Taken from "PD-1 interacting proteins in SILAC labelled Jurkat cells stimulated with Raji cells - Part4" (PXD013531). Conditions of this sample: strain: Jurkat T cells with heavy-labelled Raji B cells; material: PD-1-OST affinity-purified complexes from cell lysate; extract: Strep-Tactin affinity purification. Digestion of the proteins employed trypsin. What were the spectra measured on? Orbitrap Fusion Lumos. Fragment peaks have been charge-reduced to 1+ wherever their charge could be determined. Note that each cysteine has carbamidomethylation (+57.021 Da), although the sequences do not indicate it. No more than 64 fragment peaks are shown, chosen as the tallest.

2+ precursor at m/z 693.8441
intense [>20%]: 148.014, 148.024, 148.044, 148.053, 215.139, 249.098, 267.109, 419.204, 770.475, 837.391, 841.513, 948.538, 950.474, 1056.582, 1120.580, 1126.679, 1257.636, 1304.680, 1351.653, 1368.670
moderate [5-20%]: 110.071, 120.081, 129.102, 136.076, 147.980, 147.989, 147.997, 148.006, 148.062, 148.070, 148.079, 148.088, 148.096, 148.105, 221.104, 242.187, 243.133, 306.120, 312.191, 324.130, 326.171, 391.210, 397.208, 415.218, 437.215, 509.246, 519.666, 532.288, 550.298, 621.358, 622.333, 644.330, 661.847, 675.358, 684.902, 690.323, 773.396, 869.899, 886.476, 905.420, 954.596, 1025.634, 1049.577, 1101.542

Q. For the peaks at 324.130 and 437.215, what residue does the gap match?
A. A difference of 113.085 is observed; it matches leucine or isoleucine (L/I), residue mass 113.084.

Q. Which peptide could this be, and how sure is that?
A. EHGLIFM(ox)ETSAK(+8) 0.99

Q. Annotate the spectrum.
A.
y10+	1120.580
y7+	837.391
b2+	267.109
y10-CH4SO+	1056.582
y8+	950.474
b2-H2O+	249.098
y7++	419.204
y11+	1257.636
b3+	324.130
precursor-CH4SO++	661.847
b4+	437.215
y8-CH4SO+	886.476
b3-H2O+	306.120
y7-CH4SO+	773.396
b5+	550.298
imm H	110.071
y9++	532.288
y6+	690.323
imm F	120.081

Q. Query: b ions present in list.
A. b2, b3, b4 and b5.

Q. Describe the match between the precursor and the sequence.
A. Theoretical m/z 693.8443; mass error -0.3 ppm.